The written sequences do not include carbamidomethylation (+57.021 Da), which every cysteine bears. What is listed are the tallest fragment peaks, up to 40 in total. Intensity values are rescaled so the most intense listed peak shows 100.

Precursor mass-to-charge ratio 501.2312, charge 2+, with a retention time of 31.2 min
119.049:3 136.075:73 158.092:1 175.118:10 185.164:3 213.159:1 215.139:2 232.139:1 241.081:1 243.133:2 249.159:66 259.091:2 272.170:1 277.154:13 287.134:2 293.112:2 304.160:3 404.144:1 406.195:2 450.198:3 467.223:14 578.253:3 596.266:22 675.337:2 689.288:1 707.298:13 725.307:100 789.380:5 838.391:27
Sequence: YLEEYER 99%
Modifications: none
Formula: C45H64N10O16
Mass error: -2.3 ppm
Bonds covered: 6 of 6
From protein: Pecanex-like protein 4 (PCNX4, Q63HM2)
Order not fixed by the main ion series: none
Peak labels:
mz,ion
725.31,y5
136.08,immonium Y
249.16,a2
838.39,y6
596.27,y4
467.22,y3
277.15,b2
707.30,y5-H2O
175.12,y1
450.20,y3-NH3
304.16,y2
578.25,y4-H2O
259.09,int EE
293.11,int EY
243.13,int LE
287.13,y2-NH3
215.14,int LE-CO
406.20,b3
241.08,int EE-H2O
158.09,y1-NH3

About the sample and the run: The sample originates from Homo sapiens. The protease here was trypsin. Ions fragmented via HCD.